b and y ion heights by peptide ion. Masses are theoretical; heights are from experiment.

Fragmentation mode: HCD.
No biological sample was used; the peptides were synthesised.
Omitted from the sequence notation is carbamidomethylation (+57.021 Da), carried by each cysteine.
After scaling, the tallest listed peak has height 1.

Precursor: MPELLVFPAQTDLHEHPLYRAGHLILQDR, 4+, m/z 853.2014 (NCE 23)
175.119 | 0.09 <y1>
229.101 | 0.06 <b2>
358.143 | 0.22 <b3>
471.227 | 0.22 <b4>
584.311 | 0.24 <b5>
652.350 | 0.02 <y16+++>
683.380 | 0.21 <b6>
690.045 | 0.07 <y17+++>
776.441 | 0.09 <y13++>
796.911 | 0.03 <b14++>
804.756 | 0.03 <y20+++>
828.435 | 0.04 <y21+++>
830.448 | 0.09 <b7>
839.430 | 0.04 <b22+++>
844.971 | 0.10 <y14++>
860.786 | 0.98 <y22+++>
909.492 | 0.07 <y15++>
909.809 | 1.00 <y23+++>
929.961 | 0.01 <b16++>
942.831 | 0.50 <y24+++>
978.022 | 0.07 <y16++>
980.526 | 0.25 <y25+++>
1018.221 | 0.08 <y26+++>
1034.564 | 0.03 <y17++>
1061.235 | 0.04 <y27+++>
1079.229 | 0.02 <b28+++>
1092.077 | 0.03 <y18++>
1093.586 | 0.04 <y28+++>
1142.601 | 0.04 <y19++>
1242.149 | 0.03 <y21++>
1290.675 | 0.12 <y22++>
1364.209 | 0.03 <y23++>

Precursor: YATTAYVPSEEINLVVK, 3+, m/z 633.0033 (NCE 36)
147.113 | 1.00 <y1>
235.108 | 0.91 <b2>
246.181 | 0.53 <y2>
336.155 | 0.30 <b3>
564.319 | 0.84 <y10++>
572.377 | 0.65 <y5>
685.461 | 0.81 <y6>
814.503 | 0.58 <y7>
943.546 | 0.47 <y8>
1030.578 | 0.99 <y9>
1127.631 | 0.47 <y10>

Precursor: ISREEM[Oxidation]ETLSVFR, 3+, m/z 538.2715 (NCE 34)
175.119 | 0.16 <y1>
201.123 | 0.06 <b2>
308.158 | 0.02 <b5++>
311.190 | 0.01 <y5++>
322.187 | 0.13 <y2>
357.224 | 0.02 <b3>
381.676 | 0.07 <b6++>
421.256 | 0.17 <y3>
446.197 | 0.04 <b7++>
486.267 | 0.02 <b4>
496.721 | 0.05 <b8++>
508.288 | 1.00 <y4>
596.779 | 0.01 <b10++>
615.310 | 0.20 <b5>
621.372 | 0.63 <y5>
706.846 | 0.04 <y11++>
722.420 | 0.24 <y6>
750.362 | 0.21 <y12++>
762.345 | 0.14 <b6>
851.462 | 0.09 <y7>
891.388 | 0.11 <b7>
992.435 | 0.09 <b8>

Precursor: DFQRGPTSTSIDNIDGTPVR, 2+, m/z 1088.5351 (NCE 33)
175.119 | 0.15 <y1>
263.103 | 0.03 <b2>
274.187 | 0.01 <y2>
371.240 | 0.09 <y3>
391.161 | 0.02 <b3>
472.288 | 0.02 <y4>
529.309 | 1.00 <y5>
547.262 | 0.13 <b4>
604.284 | 0.04 <b5>
644.331 | 0.04 <y12++>
644.336 | 0.04 <y6>
653.307 | 0.01 <b12++>
710.329 | 0.01 <b13++>
757.420 | 0.02 <y7>
766.871 | 0.01 <b14++>
802.384 | 0.01 <b7>
815.408 | 0.01 <y16++>
871.463 | 0.37 <y8>
889.416 | 0.02 <b8>
893.458 | 0.03 <y17++>
957.487 | 0.02 <y18++>
986.490 | 0.04 <y9>
990.464 | 0.02 <b9>
1001.479 | 0.02 <b19++>
1031.022 | 0.58 <y19++>
1077.496 | 0.01 <b10>
1099.574 | 0.02 <y10>
1186.606 | 0.04 <y11>
1190.580 | 0.05 <b11>
1287.654 | 0.02 <y12>
1305.607 | 0.17 <b12>
1374.686 | 0.02 <y13>
1419.650 | 0.01 <b13>
1532.734 | 0.01 <b14>
1629.808 | 0.01 <y16>
1647.761 | 0.01 <b15>

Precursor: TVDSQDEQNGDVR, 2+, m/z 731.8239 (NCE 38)
175.119 | 0.22 <y1>
201.123 | 0.29 <b2>
274.187 | 1.00 <y2>
316.150 | 0.15 <b3>
446.236 | 0.09 <y4>
560.279 | 0.14 <y5>
688.337 | 0.23 <y6>
817.380 | 0.32 <y7>
932.407 | 0.40 <y8>
1060.465 | 0.14 <y9>
1147.497 | 0.22 <y10>
1262.524 | 0.47 <y11>

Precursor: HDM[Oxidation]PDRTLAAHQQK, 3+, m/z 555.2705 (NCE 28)
253.093 | 0.67 <b2>
275.171 | 0.21 <y2>
384.658 | 0.15 <b6++>
403.230 | 0.14 <y3>
526.802 | 0.19 <y9++>
562.761 | 0.14 <b10++>
611.326 | 0.14 <y5>
612.208 | 0.20 <b5>
631.291 | 0.48 <b11++>
632.841 | 0.37 <y11++>
695.320 | 0.62 <b12++>
706.359 | 0.51 <y12++>
759.349 | 0.35 <b13++>
763.873 | 1.00 <y13++>
1124.515 | 0.23 <b10>

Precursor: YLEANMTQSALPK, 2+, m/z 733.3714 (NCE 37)
147.113 | 0.27 <y1>
244.166 | 1.00 <y2>
277.155 | 0.56 <b2>
357.250 | 0.16 <y3>
406.197 | 0.13 <b3>
428.287 | 0.08 <y4>
515.319 | 0.22 <y5>
643.377 | 0.10 <y6>
744.425 | 0.24 <y7>
875.466 | 0.06 <y8>
989.508 | 0.10 <y9>
1060.546 | 0.14 <y10>
1189.588 | 0.11 <y11>

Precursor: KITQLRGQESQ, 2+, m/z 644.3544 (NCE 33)
147.076 | 0.31 <y1>
234.108 | 0.23 <y2>
242.186 | 0.19 <b2>
343.234 | 0.05 <b3>
363.151 | 0.02 <y3>
399.253 | 0.01 <b7++>
463.283 | 0.05 <b8++>
471.293 | 0.02 <b4>
491.210 | 0.01 <y4>
523.765 | 0.02 <y9++>
527.804 | 0.22 <b9++>
548.231 | 0.03 <y5>
571.320 | 0.29 <b10++>
584.377 | 0.02 <b5>
704.332 | 0.14 <y6>
740.478 | 0.06 <b6>
797.499 | 0.02 <b7>
817.416 | 0.15 <y7>
925.558 | 0.06 <b8>
945.475 | 0.16 <y8>
1046.522 | 1.00 <y9>
1054.600 | 0.09 <b9>
1141.632 | 0.09 <b10>
1159.607 | 0.29 <y10>

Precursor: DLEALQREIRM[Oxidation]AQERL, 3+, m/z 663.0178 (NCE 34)
132.102 | 0.29 <y1>
229.118 | 1.00 <b2>
288.203 | 0.44 <y2>
358.161 | 0.48 <b3>
417.246 | 0.07 <y3>
429.198 | 0.26 <b4>
460.243 | 0.34 <y7++>
516.785 | 0.88 <y8++>
542.282 | 0.07 <b5>
545.304 | 0.15 <y4>
581.306 | 0.14 <y9++>
612.838 | 0.29 <b10++>
616.341 | 0.37 <y5>
763.377 | 0.10 <y6>
785.904 | 0.09 <b13++>
826.442 | 0.08 <b7>
850.425 | 0.13 <b14++>
955.484 | 0.87 <b8>

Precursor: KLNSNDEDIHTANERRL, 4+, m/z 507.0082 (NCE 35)
132.102 | 0.01 <y1>
222.656 | 0.07 <y3++>
242.186 | 0.05 <b2>
287.177 | 0.01 <y4++>
288.203 | 0.02 <y2>
332.849 | 0.46 <y8+++>
336.669 | 0.01 <b6++>
344.198 | 0.01 <y5++>
356.229 | 0.05 <b3>
370.544 | 0.27 <y9+++>
379.717 | 0.07 <y6++>
408.886 | 0.06 <y10+++>
430.241 | 0.54 <y7++>
443.261 | 0.03 <b4>
444.304 | 0.05 <y3>
451.901 | 0.05 <y11+++>
458.704 | 0.01 <b8++>
498.770 | 1.00 <y8++>
528.257 | 0.01 <y13+++>
555.312 | 0.38 <y9++>
583.775 | 0.01 <b10++>
595.282 | 0.04 <y15+++>
612.826 | 0.39 <y10++>
669.818 | 0.01 <b12++>
672.331 | 0.18 <b6>
677.347 | 0.19 <y11++>
726.839 | 0.03 <b13++>
734.861 | 0.20 <y12++>
758.427 | 0.01 <y6>
791.882 | 0.16 <y13++>
801.374 | 0.03 <b7>
835.398 | 0.19 <y14++>
859.474 | 0.01 <y7>
892.420 | 0.09 <y15++>
916.401 | 0.20 <b8>
1029.485 | 0.03 <b9>

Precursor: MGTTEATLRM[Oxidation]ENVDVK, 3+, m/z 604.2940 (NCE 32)
147.113 | 0.50 <y1>
189.069 | 0.30 <b2>
246.181 | 1.00 <y2>
290.117 | 0.13 <b3>
361.208 | 0.14 <y3>
460.277 | 0.03 <y4>
503.753 | 0.02 <y8++>
560.295 | 0.02 <y9++>
574.320 | 0.03 <y5>
610.819 | 0.09 <y10++>
646.337 | 0.24 <y11++>
710.859 | 0.29 <y12++>
761.383 | 0.33 <y13++>
811.906 | 0.21 <y14++>
840.417 | 0.59 <y15++>
850.398 | 0.03 <y7>